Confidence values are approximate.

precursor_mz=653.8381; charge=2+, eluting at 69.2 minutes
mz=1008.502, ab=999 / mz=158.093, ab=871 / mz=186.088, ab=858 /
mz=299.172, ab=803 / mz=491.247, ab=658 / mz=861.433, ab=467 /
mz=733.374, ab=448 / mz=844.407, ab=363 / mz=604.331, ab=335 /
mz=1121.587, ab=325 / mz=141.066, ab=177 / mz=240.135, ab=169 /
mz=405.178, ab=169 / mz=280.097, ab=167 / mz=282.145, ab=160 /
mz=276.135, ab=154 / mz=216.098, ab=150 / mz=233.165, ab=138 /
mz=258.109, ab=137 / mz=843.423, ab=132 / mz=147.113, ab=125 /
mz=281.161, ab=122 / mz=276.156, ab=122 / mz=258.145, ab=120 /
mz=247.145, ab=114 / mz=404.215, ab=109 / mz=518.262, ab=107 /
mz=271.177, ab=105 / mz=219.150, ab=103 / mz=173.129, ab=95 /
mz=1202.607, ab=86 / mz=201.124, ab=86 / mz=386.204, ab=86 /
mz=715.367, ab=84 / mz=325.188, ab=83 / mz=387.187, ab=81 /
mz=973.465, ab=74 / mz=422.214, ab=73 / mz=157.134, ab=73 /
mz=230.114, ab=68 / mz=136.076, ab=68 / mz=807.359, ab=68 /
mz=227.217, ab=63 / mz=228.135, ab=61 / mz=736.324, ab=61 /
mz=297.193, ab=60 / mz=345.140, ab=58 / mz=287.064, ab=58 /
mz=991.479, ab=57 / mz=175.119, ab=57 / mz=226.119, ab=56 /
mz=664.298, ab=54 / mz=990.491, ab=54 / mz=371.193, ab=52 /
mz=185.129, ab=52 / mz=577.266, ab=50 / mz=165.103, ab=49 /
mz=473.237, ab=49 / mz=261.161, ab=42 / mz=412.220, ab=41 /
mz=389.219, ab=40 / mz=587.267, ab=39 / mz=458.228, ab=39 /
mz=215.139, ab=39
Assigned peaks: 147.11 -> y_1, 157.13 -> int AL-CO, 158.09 -> a_2, 173.13 -> int IS-CO, 185.13 -> int AL, 186.09 -> b_2, 201.12 -> int IS, 216.10 -> int SQ, 230.11 -> int QE-CO, 233.17 -> int LF-CO, 258.11 -> int QE, 258.15 -> y_2-H2O, 261.16 -> int LF, 271.18 -> a_3, 276.14 -> int FQ, 276.16 -> y_2, 281.16 -> b_3-H2O, 282.15 -> b_3-NH3, 299.17 -> b_3, 345.14 -> int SQE, 371.19 -> int QEI, 386.20 -> y_3-H2O, 387.19 -> y_3-NH3, 389.22 -> int LFQ, 404.22 -> y_3, 405.18 -> int FQE, 422.21 -> y_7-H2O^2, 458.23 -> int QEIS, 473.24 -> y_4-H2O, 491.25 -> y_4, 518.26 -> int LFQE, 604.33 -> y_5, 715.37 -> y_6-H2O, 733.37 -> y_6, 843.42 -> y_7-H2O, 844.41 -> y_7-NH3, 861.43 -> y_7, 990.49 -> y_8-H2O, 991.48 -> y_8-NH3, 1008.50 -> y_8, 1121.59 -> y_9
Rank 1: NALFQEISQEK
Reliability: 99%
PTMs: none; Molecular formula: C57H91N15O20; Theoretical neutral mass: 1305.6565 Da; Mass error: +4.0 ppm; Cleavages seen: 9 of 10; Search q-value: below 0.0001; Residues whose order the peaks leave open: N1-A2

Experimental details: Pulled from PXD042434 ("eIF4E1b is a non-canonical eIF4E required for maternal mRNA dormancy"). Sample origin: Danio rerio. Protein cleavage by trypsin. Method used for fragmentation: HCD.